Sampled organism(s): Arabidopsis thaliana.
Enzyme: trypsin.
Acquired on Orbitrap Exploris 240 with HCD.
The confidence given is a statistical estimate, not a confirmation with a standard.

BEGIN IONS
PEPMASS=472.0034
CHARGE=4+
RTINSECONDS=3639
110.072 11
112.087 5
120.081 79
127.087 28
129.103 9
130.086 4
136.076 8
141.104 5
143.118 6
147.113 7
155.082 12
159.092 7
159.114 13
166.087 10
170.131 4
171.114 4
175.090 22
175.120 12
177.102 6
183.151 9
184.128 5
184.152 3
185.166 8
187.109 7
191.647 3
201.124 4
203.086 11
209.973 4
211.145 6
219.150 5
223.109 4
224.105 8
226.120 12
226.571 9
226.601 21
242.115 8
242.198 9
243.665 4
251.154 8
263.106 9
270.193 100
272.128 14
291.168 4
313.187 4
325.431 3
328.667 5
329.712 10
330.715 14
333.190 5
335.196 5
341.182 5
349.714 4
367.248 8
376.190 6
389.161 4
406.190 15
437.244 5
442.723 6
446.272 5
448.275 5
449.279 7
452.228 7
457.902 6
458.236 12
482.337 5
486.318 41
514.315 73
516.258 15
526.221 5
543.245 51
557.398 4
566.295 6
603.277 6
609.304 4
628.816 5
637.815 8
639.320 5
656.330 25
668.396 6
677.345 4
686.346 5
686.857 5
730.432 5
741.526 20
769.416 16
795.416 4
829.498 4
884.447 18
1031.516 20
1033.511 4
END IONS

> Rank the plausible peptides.
RLPFPGSVFDLIHC[Carbamidomethyl]AR (prob. 99%)

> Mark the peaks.
- imm. H, 110.072
- imm. R-NH3, 112.087
- imm. F, 120.081
- b2-NH3++, 127.087
- int. PG, 155.082
- int. SV-CO, 159.114
- y1, 175.120
- int. LP-CO, 183.151
- b3++, 184.128
- int. SV, 187.109
- int. LP, 211.145
- int. PGS-H2O, 224.105
- int. PGS, 242.115
- a2, 242.198
- int. FD, 263.106
- b2, 270.193
- y4++, 272.128
- y5++, 328.667
- int. PGSV, 341.182
- b3, 367.248
- int. FDL, 376.190
- y3-NH3, 389.161
- y3, 406.190
- y7++, 442.723
- y12+++, 457.902
- a4, 486.318
- b4, 514.315
- y8++, 516.258
- y4-NH3, 526.221
- y4, 543.245
- int. PGSVFD, 603.277
- y10++, 609.304
- y11-H2O++, 628.816
- y11++, 637.815
- y5, 656.330
- b6, 668.396
- y12-H2O++, 677.345
- y12++, 686.346
- y6, 769.416
- y7, 884.447
- y8, 1031.516

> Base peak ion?
The m/z 270.193 peak is b2, meaning the first 2 residues (RL), charge 1+.

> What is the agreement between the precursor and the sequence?
The error is +0.9 ppm, given a calculated m/z of 472.0030.

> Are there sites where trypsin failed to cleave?
1 left uncut: after R1.

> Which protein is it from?
Probable methyltransferase PMT24 (At1g29470, Q6NPR7), residues 421 to 436 (other genes whose proteins hold it: 5).